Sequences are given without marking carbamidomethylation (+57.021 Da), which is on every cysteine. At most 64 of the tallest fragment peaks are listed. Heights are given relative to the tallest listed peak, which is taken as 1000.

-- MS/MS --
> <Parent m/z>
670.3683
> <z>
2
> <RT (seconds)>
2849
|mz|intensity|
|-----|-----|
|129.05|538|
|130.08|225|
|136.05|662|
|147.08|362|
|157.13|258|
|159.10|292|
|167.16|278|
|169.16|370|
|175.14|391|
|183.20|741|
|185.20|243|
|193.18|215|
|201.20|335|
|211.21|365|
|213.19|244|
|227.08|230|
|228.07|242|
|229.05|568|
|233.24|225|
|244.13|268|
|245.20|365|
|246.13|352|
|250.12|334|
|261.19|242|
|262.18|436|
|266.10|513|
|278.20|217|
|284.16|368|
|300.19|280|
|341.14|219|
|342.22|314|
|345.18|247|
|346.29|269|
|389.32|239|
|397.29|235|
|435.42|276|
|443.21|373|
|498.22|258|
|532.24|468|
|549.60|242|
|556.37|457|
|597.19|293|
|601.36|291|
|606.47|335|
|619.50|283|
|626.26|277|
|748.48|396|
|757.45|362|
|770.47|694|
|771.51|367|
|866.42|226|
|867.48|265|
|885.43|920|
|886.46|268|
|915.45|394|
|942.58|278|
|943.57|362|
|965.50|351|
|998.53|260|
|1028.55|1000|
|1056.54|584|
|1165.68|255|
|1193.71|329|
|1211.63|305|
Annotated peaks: -
Match: unidentified
Observed mass: 1338.722 Da

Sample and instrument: The sample was obtained from Homo sapiens. Sample conditions: run type: fraction series; strain: HCCLM3; material: cultured cells; health: hepatocellular carcinoma; medium: DMEM with 10% fetal bovine serum; extract: whole-cell lysate tryptic peptides, high-pH reversed-phase fractionated; fraction: 5. Cleavage enzyme: trypsin. Acquired on Q Exactive HF with HCD. MS2 resolution: low (0.5 m/z tolerance).